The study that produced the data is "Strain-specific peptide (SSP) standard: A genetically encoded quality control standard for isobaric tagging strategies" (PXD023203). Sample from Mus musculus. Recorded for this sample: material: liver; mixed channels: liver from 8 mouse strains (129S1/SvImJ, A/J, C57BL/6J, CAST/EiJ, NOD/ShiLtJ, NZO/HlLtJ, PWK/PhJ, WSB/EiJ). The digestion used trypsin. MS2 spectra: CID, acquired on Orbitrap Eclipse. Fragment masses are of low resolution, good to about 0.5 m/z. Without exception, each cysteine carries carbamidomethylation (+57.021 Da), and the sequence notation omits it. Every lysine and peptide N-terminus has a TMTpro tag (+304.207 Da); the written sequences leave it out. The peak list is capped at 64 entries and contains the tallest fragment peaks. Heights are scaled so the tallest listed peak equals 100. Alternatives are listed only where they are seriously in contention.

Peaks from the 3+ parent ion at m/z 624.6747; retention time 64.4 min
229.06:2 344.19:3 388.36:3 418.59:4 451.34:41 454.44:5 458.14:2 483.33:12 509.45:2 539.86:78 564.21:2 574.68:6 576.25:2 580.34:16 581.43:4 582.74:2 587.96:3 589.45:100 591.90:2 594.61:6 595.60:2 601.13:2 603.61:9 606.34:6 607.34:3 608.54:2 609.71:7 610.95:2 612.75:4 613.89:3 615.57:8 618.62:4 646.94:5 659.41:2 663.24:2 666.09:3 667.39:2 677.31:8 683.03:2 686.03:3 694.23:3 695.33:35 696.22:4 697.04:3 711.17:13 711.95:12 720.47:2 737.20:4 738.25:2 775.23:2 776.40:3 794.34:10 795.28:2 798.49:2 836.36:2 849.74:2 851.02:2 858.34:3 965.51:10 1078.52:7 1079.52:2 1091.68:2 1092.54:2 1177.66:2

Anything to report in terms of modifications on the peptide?
The answer is no.

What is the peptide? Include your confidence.
DSTEVEIVDEK
Match probability: 0.99

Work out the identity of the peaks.
451.34 y1; 695.33 y3; 794.34 y4; 454.44 y5++; 737.20 b4; 836.36 b5; 965.51 b6; 483.33 b6++; 1078.52 b7; 539.86 b7++; 1177.66 b8; 589.45 b8++; 646.94 b9++; 711.17 b10++; 677.31 y3-H2O; 776.40 y4-H2O; 580.34 y2 or a3; 696.22 y3 isotope; 738.25 b4 isotope; 795.28 y4 isotope; 1079.52 b7 isotope